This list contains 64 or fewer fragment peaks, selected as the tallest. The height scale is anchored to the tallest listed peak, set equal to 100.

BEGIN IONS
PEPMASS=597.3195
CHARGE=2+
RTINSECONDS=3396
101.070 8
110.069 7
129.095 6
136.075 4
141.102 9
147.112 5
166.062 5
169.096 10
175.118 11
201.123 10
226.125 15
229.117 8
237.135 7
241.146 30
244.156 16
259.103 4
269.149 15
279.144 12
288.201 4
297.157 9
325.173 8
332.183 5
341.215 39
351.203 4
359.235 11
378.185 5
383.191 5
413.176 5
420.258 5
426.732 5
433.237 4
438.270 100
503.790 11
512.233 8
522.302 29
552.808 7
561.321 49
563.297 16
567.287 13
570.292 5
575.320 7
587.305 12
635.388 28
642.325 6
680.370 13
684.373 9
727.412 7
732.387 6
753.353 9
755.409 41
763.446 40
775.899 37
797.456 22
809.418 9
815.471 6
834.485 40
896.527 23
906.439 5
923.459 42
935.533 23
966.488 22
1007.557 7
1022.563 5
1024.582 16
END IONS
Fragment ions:
immonium Q	101.070
immonium Y	136.075
y_1	175.118
b_4	259.103
y_2	288.201
y_3	359.235
b_6-H2O	413.176
y_4	522.302
y_5	635.388
y_6	763.446
y_7	834.485
b_10	906.439
y_8	935.533
y_9	1022.563
Sequence: GGGSTAQIYAIR
P(correct): 0.99
Mods: none; Monoisotopic mass: 1192.6200 Da; Matched intensity: 23%; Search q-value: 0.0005; Order not shown by the fragments: none

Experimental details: Digestion of the proteins employed trypsin. The peptides were measured on LTQ Orbitrap Elite.